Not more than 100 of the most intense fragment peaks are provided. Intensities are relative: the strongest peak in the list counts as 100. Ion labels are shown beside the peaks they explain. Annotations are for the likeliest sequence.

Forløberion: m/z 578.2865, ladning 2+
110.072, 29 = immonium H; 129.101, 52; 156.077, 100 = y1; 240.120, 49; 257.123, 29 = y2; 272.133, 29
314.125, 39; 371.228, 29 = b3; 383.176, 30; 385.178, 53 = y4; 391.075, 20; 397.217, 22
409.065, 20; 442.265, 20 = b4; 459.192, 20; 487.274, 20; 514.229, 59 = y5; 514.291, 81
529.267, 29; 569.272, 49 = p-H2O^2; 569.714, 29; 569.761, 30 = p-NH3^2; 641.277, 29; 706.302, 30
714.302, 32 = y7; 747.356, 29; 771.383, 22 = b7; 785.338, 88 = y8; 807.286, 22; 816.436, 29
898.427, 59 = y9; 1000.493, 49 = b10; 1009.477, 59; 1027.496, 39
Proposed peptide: KELAEAEAGTH
Confidence in the match: 0.99
Modifications: none | Monoisotopic mass: 1154.5568 Da | Error: +1.5 ppm | Share of listed intensity explained: 49% | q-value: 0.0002 | Precursor neutral mass: 1154.558 Da | Order not fixed by the main ion series: K1-E2, E5-A6, A8-G9

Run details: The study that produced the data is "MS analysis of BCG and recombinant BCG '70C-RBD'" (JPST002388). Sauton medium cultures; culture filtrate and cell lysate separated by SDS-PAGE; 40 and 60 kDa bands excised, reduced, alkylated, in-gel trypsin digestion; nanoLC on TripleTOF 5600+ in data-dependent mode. Recorded for this sample: organism: Mycobacterium bovis BCG; medium: Sauton medium; extract: SDS-PAGE gel band, in-gel trypsin digest. The proteins had been digested by trypsin. Instrument for these spectra: TripleTOF 5600.